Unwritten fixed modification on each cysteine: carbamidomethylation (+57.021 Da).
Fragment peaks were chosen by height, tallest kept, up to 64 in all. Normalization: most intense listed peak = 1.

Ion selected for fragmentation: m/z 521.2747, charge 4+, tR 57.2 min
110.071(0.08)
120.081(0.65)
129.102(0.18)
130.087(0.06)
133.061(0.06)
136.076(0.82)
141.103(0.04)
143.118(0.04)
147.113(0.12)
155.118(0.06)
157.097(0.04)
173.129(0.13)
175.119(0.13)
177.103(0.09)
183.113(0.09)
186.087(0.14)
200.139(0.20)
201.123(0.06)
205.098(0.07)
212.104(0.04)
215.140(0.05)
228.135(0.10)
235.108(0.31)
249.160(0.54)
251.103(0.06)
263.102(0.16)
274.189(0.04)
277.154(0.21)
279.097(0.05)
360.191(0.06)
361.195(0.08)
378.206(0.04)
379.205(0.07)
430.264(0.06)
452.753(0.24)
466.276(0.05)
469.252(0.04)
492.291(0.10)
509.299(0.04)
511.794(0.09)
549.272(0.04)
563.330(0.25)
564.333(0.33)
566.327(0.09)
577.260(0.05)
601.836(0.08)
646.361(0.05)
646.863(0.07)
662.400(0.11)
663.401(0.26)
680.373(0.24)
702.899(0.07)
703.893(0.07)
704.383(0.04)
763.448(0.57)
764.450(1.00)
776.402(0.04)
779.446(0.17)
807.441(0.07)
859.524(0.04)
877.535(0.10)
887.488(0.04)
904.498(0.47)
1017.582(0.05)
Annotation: imm F 120.081 | y1-H2O 129.102 | y1-NH3 130.087 | imm Y 136.076 | y1 147.113 | a2 200.139 | b2 228.135 | y7++ 452.753 | y3 466.276 | y8++ 509.299 | b5 577.260 | y10++ 601.836 | y6 807.441 | y7 904.498 | y8 1017.582
Peptide call: NLEGYVGFANLPNQVYRK 0.99
Modified residues: none
Formula: C95H144N26O27
Calculated monoisotopic mass: 2081.0694 Da
Error: +0.1 ppm
Share of listed intensity explained: 32%
Cleavages seen: 8 of 17
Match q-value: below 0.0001
Stretches of unproven order: N1-L2, E3-Y5, V6-F8, A9-N10, N13-V15, Y16-R17
Probable co-eluting peptide: YLTVAAVFR, 2+, precursor 520.30. Ions: y1 175.119 | b2 277.154 | y4 492.291 | y5 563.330 | y6 662.400 | y7 763.448

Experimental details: Organisms in this study: Homo sapiens and Mus musculus. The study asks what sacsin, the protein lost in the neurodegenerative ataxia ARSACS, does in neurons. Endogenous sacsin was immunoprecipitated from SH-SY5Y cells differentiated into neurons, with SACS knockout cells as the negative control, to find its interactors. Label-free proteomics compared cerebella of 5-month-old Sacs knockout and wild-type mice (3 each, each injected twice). Experimental condition: strain: C57BL/6; material: cerebellum; genotype: Sacs knockout; extract: whole tissue lysate (8 M urea); method: Orbitrap Exploris 480. Peptides were generated by digestion with trypsin. Fragmented using HCD.